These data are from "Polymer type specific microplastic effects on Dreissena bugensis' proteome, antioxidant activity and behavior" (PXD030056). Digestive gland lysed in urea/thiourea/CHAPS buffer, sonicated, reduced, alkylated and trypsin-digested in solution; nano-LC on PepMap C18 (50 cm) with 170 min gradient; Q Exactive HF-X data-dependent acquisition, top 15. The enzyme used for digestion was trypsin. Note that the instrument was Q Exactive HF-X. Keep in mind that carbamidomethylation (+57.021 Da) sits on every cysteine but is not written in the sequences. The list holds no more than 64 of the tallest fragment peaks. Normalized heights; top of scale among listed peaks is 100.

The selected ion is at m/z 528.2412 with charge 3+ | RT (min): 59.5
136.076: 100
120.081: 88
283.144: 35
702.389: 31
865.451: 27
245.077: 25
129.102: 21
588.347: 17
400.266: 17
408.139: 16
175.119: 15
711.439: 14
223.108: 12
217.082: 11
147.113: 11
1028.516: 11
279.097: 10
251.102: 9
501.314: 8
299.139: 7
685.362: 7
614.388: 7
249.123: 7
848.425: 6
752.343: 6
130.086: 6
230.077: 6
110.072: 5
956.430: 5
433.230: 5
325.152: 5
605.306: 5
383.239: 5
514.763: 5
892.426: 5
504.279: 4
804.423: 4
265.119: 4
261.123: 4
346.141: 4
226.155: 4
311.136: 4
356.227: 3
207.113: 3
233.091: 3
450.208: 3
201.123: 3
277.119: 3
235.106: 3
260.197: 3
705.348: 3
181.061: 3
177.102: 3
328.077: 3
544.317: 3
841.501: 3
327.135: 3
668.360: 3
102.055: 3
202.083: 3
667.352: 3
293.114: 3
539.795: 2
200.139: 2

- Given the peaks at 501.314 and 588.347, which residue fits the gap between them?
  That is a gap of 87.033, so it matches serine (S) (residue mass 87.032).

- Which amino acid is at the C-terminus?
  Arginine (R)

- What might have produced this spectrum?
  FYDEYYNSTPKR
How sure: 0.99

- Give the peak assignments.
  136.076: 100 imm(Y)
120.081: 88 imm(F)
283.144: 35 a(2)
702.389: 31 y(6)
865.451: 27 y(7)
245.077: 25 int. DE
129.102: 21 unknown
588.347: 17 y(5)
400.266: 17 y(3)
408.139: 16 int. YDE
175.119: 15 y(1)
711.439: 14 unknown
223.108: 12 unknown
217.082: 11 int. DE-28
147.113: 11 unknown
1028.516: 11 y(8)
279.097: 10 int. YD
251.102: 9 int. YD-28
501.314: 8 y(4)
299.139: 7 int. YY-28
685.362: 7 y(6)-17
614.388: 7 unknown
249.123: 7 unknown
848.425: 6 y(7)-17
752.343: 6 unknown
130.086: 6 unknown
230.077: 6 unknown
110.072: 5 unknown
956.430: 5 unknown
433.230: 5 y(7)^2
325.152: 5 unknown
605.306: 5 unknown
383.239: 5 y(3)-17
514.763: 5 y(8)^2
892.426: 5 unknown
504.279: 4 unknown
804.423: 4 unknown
265.119: 4 int. EY-28
261.123: 4 unknown
346.141: 4 unknown
226.155: 4 int. PK
311.136: 4 b(2)
356.227: 3 unknown
207.113: 3 unknown
233.091: 3 unknown
450.208: 3 unknown
201.123: 3 unknown
277.119: 3 unknown
235.106: 3 unknown
260.197: 3 unknown
705.348: 3 unknown
181.061: 3 unknown
177.102: 3 unknown
328.077: 3 unknown
544.317: 3 unknown
841.501: 3 unknown
327.135: 3 int. YY
668.360: 3 unknown
102.055: 3 imm(E)
202.083: 3 int. NS
667.352: 3 unknown
293.114: 3 int. EY
539.795: 2 unknown
200.139: 2 unknown

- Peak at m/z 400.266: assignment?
  The peak at m/z 400.266 belongs to y(3), i.e. the last 3 residues (PKR), charge 1+.

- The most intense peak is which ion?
  That peak, m/z 136.076, is imm(Y): the immonium ion of tyrosine.

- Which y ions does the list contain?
  y1, y3, y4, y5, y6, y7 and y8.

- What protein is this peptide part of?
  Dolichyl-diphosphooligosaccharide--protein glycosyltransferase subunit DAD1 (DPMN_070526, A0A9D3Z643, Dreissena polymorpha), residues 12 to 23.